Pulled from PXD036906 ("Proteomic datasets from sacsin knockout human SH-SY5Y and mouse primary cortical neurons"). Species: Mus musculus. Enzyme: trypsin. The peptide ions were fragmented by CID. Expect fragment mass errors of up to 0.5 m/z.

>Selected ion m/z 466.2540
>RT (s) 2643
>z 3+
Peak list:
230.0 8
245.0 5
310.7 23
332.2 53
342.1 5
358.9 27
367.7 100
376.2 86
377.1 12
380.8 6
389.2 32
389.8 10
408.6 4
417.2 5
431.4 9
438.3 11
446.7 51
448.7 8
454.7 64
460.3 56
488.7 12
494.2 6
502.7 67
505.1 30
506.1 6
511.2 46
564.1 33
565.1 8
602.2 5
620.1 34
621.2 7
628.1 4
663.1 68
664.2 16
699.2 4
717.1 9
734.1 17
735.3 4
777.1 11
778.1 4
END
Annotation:
- y4++, 367.7
- y1, 376.2
- b4, 663.1
- precursor-H2O+++, 460.3
- b4++, 332.2
- b6++, 446.7
- b7++, 511.2
- y3, 620.1
- b3, 564.1
- b5++, 389.2
- y2, 505.1
- y3++, 310.7
- y4, 734.1
- b4 isotope, 664.2
- y1 isotope, 377.1
- b5, 777.1
- b3 isotope, 565.1
- y3 isotope, 621.2
- y2 isotope, 506.1
- y5++, 417.2
- y3-H2O, 602.2
- b5 isotope, 778.1
- y4 isotope, 735.3
Best match: (tmt)-GYNVNDEK(tmt)
Probability: 99%
Close rivals: none
Modifications: a TMT 6/10/11-plex tag on the N-terminus and a TMT 6/10/11-plex tag on K8
Molecular formula: C55[13C]8H99N13[15N]2O20
Backbone bonds with an ion: 5 of 7
Protein's organism: Mus musculus
Observed mass: 1395.740 Da
Residues the ladder does not order: G1-N3